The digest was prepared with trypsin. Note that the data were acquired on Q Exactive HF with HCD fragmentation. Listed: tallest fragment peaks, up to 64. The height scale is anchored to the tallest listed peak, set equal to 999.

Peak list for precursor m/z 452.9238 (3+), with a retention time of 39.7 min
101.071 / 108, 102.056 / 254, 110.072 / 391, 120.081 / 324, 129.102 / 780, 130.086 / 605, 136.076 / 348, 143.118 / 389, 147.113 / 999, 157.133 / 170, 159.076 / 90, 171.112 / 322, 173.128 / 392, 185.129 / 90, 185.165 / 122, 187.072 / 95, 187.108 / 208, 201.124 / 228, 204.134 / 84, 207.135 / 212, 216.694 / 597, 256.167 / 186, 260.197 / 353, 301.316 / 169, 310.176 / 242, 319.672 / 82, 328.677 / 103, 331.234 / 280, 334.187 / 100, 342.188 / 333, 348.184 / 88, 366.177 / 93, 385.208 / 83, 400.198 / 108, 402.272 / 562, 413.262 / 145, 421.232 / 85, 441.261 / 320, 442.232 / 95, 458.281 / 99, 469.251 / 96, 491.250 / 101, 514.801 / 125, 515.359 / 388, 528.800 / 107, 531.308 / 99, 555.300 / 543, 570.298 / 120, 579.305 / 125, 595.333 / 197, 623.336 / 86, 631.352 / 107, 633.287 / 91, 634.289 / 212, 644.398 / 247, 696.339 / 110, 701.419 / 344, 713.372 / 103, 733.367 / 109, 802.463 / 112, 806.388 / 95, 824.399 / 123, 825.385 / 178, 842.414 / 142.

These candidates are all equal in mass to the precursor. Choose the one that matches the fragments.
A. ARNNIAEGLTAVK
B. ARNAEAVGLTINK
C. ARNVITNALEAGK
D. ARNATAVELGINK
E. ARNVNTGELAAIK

Candidate E, ARNVNTGELAAIK.

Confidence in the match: 0.99
Marked peaks: 102.056 -> E immonium | 129.102 -> y1-H2O | 130.086 -> y1-NH3 | 147.113 -> y1 | 157.133 -> int LA-CO | 159.076 -> int TG | 185.129 -> int LA | 187.072 -> int GE | 256.167 -> int LAA | 260.197 -> y2 | 319.672 -> b6-H2O²⁺ | 328.677 -> b6²⁺ | 331.234 -> y3 | 342.188 -> b3 | 348.184 -> b7-H2O²⁺ | 385.208 -> int ELAA | 402.272 -> y4 | 413.262 -> a4 | 441.261 -> b4 | 469.251 -> b9-H2O²⁺ | 515.359 -> y5 | 555.300 -> b5 | 644.398 -> y6 | 696.339 -> b7-NH3 | 701.419 -> y7 | 713.372 -> b7 | 802.463 -> y8 | 824.399 -> b8-H2O | 825.385 -> b8-NH3 | 842.414 -> b8